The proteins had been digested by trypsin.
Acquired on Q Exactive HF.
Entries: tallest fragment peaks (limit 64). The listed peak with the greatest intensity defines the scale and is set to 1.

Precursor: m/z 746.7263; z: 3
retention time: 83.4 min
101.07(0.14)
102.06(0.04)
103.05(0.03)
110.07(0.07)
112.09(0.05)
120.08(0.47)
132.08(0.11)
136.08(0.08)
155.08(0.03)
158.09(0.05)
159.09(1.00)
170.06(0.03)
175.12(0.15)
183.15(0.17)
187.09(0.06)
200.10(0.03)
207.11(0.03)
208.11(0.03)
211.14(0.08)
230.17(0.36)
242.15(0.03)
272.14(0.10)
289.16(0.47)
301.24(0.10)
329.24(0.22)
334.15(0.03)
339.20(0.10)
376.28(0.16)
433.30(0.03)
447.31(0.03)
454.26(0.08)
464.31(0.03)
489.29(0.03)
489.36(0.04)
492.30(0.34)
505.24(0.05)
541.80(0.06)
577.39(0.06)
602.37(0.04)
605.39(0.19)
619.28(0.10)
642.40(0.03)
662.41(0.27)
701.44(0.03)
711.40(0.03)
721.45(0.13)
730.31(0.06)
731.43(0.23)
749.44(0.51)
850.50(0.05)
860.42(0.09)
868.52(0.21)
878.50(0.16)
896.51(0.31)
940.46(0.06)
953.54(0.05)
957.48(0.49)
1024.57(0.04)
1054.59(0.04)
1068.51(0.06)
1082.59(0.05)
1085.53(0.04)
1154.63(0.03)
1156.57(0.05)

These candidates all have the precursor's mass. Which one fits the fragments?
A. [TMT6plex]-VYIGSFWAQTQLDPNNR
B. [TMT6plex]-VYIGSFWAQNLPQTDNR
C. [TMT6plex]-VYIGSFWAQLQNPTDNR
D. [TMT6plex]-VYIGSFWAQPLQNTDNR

Option D: [TMT6plex]-VYIGSFWAQPLQNTDNR. b and y ions with a match: 12 for A, 13 for B, 13 for C and 15 for D.

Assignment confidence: high, 99%
What each peak is:
m/z 101.07: immonium Q
m/z 112.09: immonium R-NH3
m/z 120.08: immonium F
m/z 136.08: immonium Y
m/z 158.09: y(1)-NH3
m/z 159.09: immonium W
m/z 175.12: y(1)
m/z 183.15: int(PL-CO)
m/z 200.10: int(AQ)
m/z 211.14: int(PL)
m/z 230.17: tag ion
m/z 242.15: int(LQ)
m/z 272.14: y(2)-NH3
m/z 289.16: y(2)
m/z 301.24: a(1)
m/z 329.24: b(1)
m/z 334.15: int(FW)
m/z 339.20: int(QPL)
m/z 464.31: a(2)
m/z 492.30: b(2)
m/z 505.24: y(4)
m/z 577.39: a(3)
m/z 605.39: b(3)
m/z 619.28: y(5)
m/z 662.41: b(4)
m/z 721.45: a(5)
m/z 730.31: y(6)-NH3
m/z 731.43: b(5)-H2O
m/z 749.44: b(5)
m/z 860.42: y(7)
m/z 868.52: a(6)
m/z 878.50: b(6)-H2O
m/z 896.51: b(6)
m/z 940.46: y(8)-NH3
m/z 957.48: y(8)
m/z 1054.59: a(7)
m/z 1068.51: y(9)-NH3
m/z 1082.59: b(7)
m/z 1085.53: y(9)
m/z 1156.57: y(10)